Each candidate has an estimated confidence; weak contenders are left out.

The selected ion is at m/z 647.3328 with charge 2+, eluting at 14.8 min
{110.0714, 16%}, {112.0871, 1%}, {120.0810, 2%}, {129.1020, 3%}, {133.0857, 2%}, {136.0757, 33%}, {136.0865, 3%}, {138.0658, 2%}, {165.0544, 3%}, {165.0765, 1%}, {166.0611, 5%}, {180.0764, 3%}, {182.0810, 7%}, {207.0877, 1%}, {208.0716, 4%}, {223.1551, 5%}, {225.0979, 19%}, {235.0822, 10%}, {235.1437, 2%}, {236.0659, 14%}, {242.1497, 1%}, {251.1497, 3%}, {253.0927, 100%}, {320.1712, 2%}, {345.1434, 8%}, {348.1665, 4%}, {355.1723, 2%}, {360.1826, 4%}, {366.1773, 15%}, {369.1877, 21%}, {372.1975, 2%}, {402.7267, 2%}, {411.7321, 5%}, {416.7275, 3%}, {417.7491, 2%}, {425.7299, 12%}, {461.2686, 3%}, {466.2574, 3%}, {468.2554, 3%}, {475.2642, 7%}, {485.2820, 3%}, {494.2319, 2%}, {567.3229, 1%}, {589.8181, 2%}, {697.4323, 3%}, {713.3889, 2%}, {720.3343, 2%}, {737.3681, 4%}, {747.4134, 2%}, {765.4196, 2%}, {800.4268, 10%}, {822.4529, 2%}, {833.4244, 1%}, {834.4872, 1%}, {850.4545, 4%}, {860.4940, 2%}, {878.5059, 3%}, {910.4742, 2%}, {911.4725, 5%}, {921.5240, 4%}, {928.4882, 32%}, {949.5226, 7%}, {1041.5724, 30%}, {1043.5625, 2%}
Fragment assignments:
y1 182.08
y2 345.14
y6 800.43
y7 928.49
y8 1041.57
y9^2+ 589.82
b2 253.09
b3 366.18
b4 494.23
b6 737.37
b6^2+ 369.19
b7 850.45
b7^2+ 425.73
b8 949.52
b8^2+ 475.26
y7-18 910.47
b2-18 235.08
b3-18 348.17
b6-18^2+ 360.18
b7-17 833.42
b7-18^2+ 416.73
b8-18^2+ 466.26
a2 225.10
a7 822.45
a8 921.52
HI-28 internal 223.16
IQ internal 242.15
HI internal 251.15
QSR internal 372.20
IQSR internal 485.28
imm(H) 110.07
imm(R-17) 112.09
imm(Y) 136.08
Best match: DHIQSRIVYY
Estimated probability: 99%
Chemical formula: C59H88N16O17 | Calculated mass: 1292.6513 Da | Precursor error: -0.2 ppm | Cleavages seen: 8 of 9 | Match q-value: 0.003 | Neutral mass: 1292.651 Da | Stretches of unproven order: S5-R6

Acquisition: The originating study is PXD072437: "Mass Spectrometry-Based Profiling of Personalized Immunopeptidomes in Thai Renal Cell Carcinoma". Sample species: Homo sapiens. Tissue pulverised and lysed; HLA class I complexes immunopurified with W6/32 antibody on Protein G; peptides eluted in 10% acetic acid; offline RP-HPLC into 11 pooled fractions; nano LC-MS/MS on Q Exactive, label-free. Recorded for this sample: material: kidney tumour tissue; clinical group: renal cell carcinoma; extract: HLA class I immunopeptides (W6/32 immunoprecipitation); fraction: 2. Note that the peptides were measured with no protease digestion. Source instrument: Q Exactive HF.